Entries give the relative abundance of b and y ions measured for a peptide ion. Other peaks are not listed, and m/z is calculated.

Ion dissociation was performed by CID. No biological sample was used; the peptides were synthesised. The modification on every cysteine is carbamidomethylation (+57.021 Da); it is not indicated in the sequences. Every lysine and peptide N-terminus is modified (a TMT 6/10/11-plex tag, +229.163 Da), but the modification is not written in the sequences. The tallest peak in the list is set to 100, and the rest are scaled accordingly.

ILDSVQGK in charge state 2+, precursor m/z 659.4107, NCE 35
571.365 100.0 <b3>
747.456 94.0 <y5>
975.567 39.0 <y7>
343.254 25.0 <b1>
561.356 24.0 <y3>
862.483 21.0 <y6>
433.297 20.0 <y2>
456.338 17.0 <b2>
376.276 15.0 <y1>
757.466 15.0 <b5>
885.524 14.0 <b6>
942.546 6.0 <b7>
488.287 1.0 <y7++>

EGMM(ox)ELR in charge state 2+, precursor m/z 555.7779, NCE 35
288.203 100.0 <y2>
823.353 68.0 <b5>
936.437 11.0 <b6>
175.119 8.0 <y1>
359.213 6.0 <b1>
694.310 6.0 <b4>
752.343 6.0 <y6>
376.675 3.0 <y6++>
416.234 2.0 <b2>
417.246 2.0 <y3>

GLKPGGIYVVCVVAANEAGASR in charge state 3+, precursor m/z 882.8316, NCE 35
672.426 100.0 <b9++>
721.960 93.0 <b10++>
622.892 69.0 <b8++>
846.406 62.0 <y9>
936.563 55.0 <b14++>
851.510 54.0 <b12++>
945.475 54.0 <y10>
801.976 49.0 <b11++>
901.044 47.0 <b13++>
775.369 39.0 <y8>
1204.574 33.0 <y12>
704.332 23.0 <y7>
541.360 21.0 <b7++>
1303.642 20.0 <y13>
1093.624 18.0 <b17++>
1044.543 16.0 <y11>
757.534 12.0 <b3>
1244.777 12.0 <b8>
1129.143 11.0 <b18++>
484.818 10.0 <b6++>
972.081 10.0 <b15++>
1029.103 9.0 <b16++>
461.247 8.0 <y5>
1193.172 7.0 <b20++>
1236.688 7.0 <b21++>
379.270 6.0 <b3++>
868.443 6.0 <y17++>
390.210 5.0 <y4>
590.289 5.0 <y6>
839.933 5.0 <y16++>
1081.713 5.0 <b7>
1343.845 5.0 <b9>
1402.711 5.0 <y14>
1442.914 5.0 <b10>
473.241 4.0 <y10++>
1565.774 4.0 <y15>
400.276 3.0 <b2>
602.791 3.0 <y12++>
701.859 3.0 <y14++>
1157.653 3.0 <b19++>
456.308 2.0 <b5++>
783.391 2.0 <y15++>
1124.109 2.0 <y20++>
1180.651 2.0 <y21++>
1889.954 1.0 <y19>

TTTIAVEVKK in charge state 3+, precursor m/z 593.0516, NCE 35
416.805 100.0 <y3++>
723.968 98.6 <y9++>
566.379 74.3 <y6++>
701.440 62.8 <b9++>
717.434 55.7 <b5>
376.276 51.4 <y1>
673.445 44.3 <y8++>
945.545 44.3 <b7>
481.326 42.8 <y4++>
530.860 41.4 <y5++>
622.921 41.4 <y7++>
646.397 40.0 <b4>
733.534 40.0 <y2>
816.503 35.7 <b6>
533.313 30.0 <b3>
961.645 28.6 <y4>
331.218 22.9 <b1>
367.270 20.0 <y2++>
832.602 20.0 <y3>
1131.750 14.3 <y6>
432.266 12.9 <b2>
1060.713 11.4 <y5>
1044.614 10.0 <b8>
1244.834 4.3 <y7>
188.642 2.9 <y1++>